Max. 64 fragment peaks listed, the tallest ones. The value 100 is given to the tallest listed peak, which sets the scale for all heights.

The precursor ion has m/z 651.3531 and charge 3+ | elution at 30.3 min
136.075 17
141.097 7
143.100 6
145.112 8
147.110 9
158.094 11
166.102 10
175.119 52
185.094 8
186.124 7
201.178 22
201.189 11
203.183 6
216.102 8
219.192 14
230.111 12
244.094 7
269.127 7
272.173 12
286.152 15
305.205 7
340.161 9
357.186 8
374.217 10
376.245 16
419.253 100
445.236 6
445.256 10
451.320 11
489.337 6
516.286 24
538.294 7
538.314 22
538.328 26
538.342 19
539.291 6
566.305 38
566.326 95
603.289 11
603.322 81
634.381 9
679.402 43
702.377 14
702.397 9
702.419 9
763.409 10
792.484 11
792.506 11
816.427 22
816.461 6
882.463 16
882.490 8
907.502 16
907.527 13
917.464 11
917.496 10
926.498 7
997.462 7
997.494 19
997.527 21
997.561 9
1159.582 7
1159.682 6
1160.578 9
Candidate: [+304.2054]-NFILDQTNVSAAAQR
ID confidence: 0.99
Calculated monoisotopic mass: 1951.0430 Da | Matched intensity: 52% | Cleavages seen: 13 of 14 | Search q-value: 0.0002 | Precursor neutral mass: 1951.037 Da
Fragment matches:
m/z 175.119: y1
m/z 374.217: y3
m/z 445.256: y4
m/z 516.286: y5
m/z 603.322: y6
m/z 702.397: y7
m/z 816.427: y8
m/z 917.496: y9
m/z 1160.578: y11
m/z 419.253: b1
m/z 566.326: b2
m/z 679.402: b3
m/z 792.484: b4
m/z 907.527: b5
m/z 158.094: y1-NH3
m/z 286.152: y2-NH3
m/z 357.186: y3-NH3
m/z 538.328: a2
m/z 244.094: DQ internal

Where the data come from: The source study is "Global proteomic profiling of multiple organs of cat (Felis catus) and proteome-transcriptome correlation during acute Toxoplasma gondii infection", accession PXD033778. The origin of the sample is Felis catus. Sample details: time: 7 days post-infection. Protein digestion was performed with trypsin. Data were collected on TripleTOF 5600.